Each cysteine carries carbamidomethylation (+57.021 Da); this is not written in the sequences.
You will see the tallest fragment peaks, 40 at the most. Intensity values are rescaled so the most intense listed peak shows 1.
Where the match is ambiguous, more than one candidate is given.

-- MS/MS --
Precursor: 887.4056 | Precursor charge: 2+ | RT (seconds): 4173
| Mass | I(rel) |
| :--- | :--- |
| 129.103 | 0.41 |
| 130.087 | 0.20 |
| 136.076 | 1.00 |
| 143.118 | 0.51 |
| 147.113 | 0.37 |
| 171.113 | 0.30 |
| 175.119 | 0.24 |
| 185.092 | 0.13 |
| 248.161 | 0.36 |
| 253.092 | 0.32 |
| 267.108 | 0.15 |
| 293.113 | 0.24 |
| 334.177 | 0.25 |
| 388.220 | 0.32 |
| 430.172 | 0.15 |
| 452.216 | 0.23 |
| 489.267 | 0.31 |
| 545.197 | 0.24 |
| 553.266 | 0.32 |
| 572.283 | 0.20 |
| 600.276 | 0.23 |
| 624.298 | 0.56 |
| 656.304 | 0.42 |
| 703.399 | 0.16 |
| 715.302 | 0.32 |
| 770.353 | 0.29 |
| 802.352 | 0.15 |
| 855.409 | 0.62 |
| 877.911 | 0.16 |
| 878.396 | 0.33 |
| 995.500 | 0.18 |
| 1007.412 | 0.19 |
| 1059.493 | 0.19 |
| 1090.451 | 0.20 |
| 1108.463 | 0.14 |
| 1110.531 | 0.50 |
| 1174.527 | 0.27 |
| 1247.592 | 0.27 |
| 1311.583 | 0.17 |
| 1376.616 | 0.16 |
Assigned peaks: 129.10 y1-H2O | 130.09 y1-NH3 | 136.08 immonium Y | 143.12 a2 | 147.11 y1 | 171.11 b2 | 248.16 y2 | 253.09 internal HD | 267.11 internal EH | 293.11 internal YE | 334.18 b3 | 388.22 y4-CH4SO | 430.17 internal YEH | 452.22 y4 | 489.27 y5-CH4SO | 545.20 internal YEHD | 553.27 y5 | 572.28 a5 | 600.28 b5 | 624.30 y11-CH4SO 2+ | 656.30 y11 2+ | 703.40 y7-CH4SO | 715.30 b6 | 770.35 y13-CH4SO 2+ | 802.35 y13 2+ | 855.41 parent-CH4SO 2+ | 878.40 parent-H2O 2+ | 995.50 y9-CH4SO | 1007.41 b8 | 1059.49 y9 | 1090.45 b9-H2O | 1108.46 b9 | 1110.53 y10-CH4SO | 1174.53 y10 | 1247.59 y11-CH4SO | 1311.58 y11
Proposed peptide: AVYEHDYETLTGM[+15.9949]TK (confident, 99%)
PTMs: oxidation on M13; Chemical formula: C77H116N18O28S; Theoretical neutral mass: 1772.7927 Da; Intensity explained: 94%; Bonds covered: 11 of 14; Protein: Chitinase-like protein C25A8.4 (cht-3, Q18143)

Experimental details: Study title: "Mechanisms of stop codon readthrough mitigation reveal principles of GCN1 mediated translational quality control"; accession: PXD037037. Species in the dataset: Caenorhabditis elegans and Homo sapiens. Proteins were proteolysed with trypsin. Fragmentation by HCD; spectra measured on Q Exactive HF.